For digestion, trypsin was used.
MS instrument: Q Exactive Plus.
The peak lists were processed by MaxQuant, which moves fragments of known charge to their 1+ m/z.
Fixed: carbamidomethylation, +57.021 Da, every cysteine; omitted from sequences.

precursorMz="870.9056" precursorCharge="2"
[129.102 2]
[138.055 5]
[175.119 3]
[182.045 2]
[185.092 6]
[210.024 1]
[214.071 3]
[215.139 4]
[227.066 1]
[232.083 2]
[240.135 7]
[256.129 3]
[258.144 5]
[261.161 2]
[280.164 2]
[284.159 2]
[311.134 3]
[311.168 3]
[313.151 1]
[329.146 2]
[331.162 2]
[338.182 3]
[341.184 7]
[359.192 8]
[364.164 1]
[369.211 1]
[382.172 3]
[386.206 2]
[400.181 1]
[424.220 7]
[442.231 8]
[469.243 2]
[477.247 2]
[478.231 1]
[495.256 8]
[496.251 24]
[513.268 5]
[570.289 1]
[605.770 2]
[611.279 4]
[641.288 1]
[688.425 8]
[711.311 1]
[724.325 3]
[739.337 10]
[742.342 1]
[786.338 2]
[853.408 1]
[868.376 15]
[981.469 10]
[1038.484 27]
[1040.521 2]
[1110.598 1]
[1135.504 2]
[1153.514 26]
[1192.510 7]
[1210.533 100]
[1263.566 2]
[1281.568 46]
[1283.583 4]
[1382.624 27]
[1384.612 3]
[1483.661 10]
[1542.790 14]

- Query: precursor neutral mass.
  Multiplying (m/z − 1.00728) by 2 gives a neutral mass of 1739.797 Da.

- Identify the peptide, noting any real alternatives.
  GSITTAGN[Deamidated]GLEQDGTYR
How sure: almost certain

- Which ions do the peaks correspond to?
  175.119,y1
338.182,y2
496.251,y4
611.279,y5
739.337,y6
868.376,y7
981.469,y8
1038.484,y9
1153.514,y10
1210.533,y11
605.770,y11 2+
1281.568,y12
641.288,y12 2+
1382.624,y13
1483.661,y14
742.342,y14 2+
258.144,b3
359.192,b4
1135.504,y10-H2O
1263.566,y12-H2O
240.135,b3-H2O
341.184,b4-H2O
442.231,b5-H2O
513.268,b6-H2O
570.289,b7-H2O
215.139,internal IT
331.162,internal TTAG

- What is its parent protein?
  Hypothetical lipoprotein (Fjoh_4268, A5FBZ6), residues 64 to 80.

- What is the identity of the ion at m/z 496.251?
  The peak at m/z 496.251 belongs to y4, i.e. the last 4 residues (GTYR), charge 1+.

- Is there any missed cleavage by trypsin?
  No missed sites.

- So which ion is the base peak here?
  Ion: y11. m/z: 1210.533. Corresponds to the last 11 residues (GNGLEQDGTYR), charge 1+.